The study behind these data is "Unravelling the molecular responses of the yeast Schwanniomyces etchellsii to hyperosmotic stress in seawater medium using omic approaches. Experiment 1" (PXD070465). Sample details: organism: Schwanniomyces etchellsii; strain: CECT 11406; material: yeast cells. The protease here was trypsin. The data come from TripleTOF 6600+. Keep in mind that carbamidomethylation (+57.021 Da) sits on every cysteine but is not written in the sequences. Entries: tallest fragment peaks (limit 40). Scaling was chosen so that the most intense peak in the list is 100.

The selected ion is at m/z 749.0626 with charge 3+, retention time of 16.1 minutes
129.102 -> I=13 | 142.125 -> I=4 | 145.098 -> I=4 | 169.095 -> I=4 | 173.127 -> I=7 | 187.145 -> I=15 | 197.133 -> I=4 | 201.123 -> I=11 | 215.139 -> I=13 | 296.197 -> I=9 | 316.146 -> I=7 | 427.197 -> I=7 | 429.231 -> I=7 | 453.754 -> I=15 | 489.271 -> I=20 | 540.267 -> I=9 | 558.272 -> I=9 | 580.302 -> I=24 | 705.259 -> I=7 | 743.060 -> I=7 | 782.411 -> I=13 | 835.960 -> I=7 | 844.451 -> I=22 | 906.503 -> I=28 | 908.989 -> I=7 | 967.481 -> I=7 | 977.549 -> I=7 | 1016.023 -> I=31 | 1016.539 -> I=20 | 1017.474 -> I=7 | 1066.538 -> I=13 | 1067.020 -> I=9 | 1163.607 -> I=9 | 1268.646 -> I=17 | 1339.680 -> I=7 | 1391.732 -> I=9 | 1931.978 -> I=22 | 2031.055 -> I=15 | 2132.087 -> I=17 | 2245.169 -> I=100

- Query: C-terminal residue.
  Arginine, symbol R.

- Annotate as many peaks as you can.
  580.302 -> y(4), 906.503 -> y(7), 453.754 -> y(7)++, 977.549 -> y(8), 489.271 -> y(8)++, 1163.607 -> y(10), 1391.732 -> y(12), 844.451 -> y(15)++, 908.989 -> y(16)++, 1931.978 -> y(17), 2031.055 -> y(18), 1016.023 -> y(18)++, 2132.087 -> y(19), 1066.538 -> y(19)++, 215.139 -> b(2), 429.231 -> b(4), 558.272 -> b(5), 1268.646 -> b(12), 1339.680 -> b(13), 296.197 -> b(3)-H2O, 540.267 -> b(5)-H2O, 187.145 -> a(2), 743.060 -> parent-H2O+++, 2245.169 -> parent, 169.095 -> int PA, 173.127 -> int TV-CO, 201.123 -> int TV

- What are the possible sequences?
  ITVDEPAKVEGEAPTKIEYR (secure, 99%)

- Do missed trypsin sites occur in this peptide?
  Missed after K8 and K16; count 2.